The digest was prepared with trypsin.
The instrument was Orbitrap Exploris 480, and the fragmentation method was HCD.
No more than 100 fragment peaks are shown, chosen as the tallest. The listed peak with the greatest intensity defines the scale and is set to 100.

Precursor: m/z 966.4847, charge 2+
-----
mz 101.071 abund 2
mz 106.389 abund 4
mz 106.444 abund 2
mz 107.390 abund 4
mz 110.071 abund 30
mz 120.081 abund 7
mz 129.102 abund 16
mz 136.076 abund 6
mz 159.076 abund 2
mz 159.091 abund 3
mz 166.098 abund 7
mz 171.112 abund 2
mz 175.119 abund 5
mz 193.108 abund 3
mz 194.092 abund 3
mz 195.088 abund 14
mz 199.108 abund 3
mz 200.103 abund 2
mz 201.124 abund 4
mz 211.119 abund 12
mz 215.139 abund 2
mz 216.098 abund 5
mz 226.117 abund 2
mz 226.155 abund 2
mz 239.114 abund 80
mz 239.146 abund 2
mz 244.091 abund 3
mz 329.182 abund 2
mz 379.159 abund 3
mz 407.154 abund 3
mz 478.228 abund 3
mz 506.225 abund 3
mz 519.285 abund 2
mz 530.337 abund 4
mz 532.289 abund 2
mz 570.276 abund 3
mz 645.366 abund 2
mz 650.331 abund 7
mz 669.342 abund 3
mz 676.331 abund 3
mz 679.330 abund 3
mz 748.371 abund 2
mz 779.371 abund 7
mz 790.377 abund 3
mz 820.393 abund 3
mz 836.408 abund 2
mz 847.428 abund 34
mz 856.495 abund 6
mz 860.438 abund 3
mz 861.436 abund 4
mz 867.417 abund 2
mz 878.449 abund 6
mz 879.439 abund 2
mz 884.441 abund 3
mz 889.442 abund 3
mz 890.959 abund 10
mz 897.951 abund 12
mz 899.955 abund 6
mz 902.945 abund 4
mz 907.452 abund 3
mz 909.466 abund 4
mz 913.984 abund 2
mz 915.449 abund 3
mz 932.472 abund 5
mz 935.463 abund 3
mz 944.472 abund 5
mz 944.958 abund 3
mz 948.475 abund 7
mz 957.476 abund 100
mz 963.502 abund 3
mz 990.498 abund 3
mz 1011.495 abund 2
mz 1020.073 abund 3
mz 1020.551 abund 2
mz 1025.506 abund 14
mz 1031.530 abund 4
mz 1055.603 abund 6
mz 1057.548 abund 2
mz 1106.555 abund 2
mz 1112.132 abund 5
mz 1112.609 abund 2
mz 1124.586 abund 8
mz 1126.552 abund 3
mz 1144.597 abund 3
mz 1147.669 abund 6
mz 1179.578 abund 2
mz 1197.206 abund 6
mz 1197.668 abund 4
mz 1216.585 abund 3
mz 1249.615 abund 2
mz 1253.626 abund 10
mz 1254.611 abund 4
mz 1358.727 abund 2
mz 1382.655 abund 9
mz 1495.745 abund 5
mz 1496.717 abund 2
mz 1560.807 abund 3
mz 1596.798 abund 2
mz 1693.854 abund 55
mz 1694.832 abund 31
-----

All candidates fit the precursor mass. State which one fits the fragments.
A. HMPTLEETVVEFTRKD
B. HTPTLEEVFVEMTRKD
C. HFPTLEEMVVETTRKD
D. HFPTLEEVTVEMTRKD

Candidate B.

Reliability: confident
Fragment matches: 519.285 y4, 650.331 y5, 779.371 y6, 878.449 y7, 1025.506 y8, 1124.586 y9, 1253.626 y10, 1382.655 y11, 1495.745 y12, 748.371 y12^2, 1596.798 y13, 1693.854 y14, 847.428 y14^2, 897.951 y15^2, 239.114 b2, 679.330 b6, 907.452 b8, 899.955 b15^2, 860.438 y7-H2O, 1106.555 y9-H2O, 532.289 b5-H2O, 790.377 b7-H2O, 889.442 b8-H2O, 1496.717 b13-H2O, 890.959 b15-H2O^2, 211.119 a2, 957.476 prec-H2O^2, 171.112 internal TP-CO, 199.108 internal TP, 215.139 internal TL, 570.276 internal PTLEE, 669.342 internal PTLEEV, 110.071 imm. H, 120.081 imm. F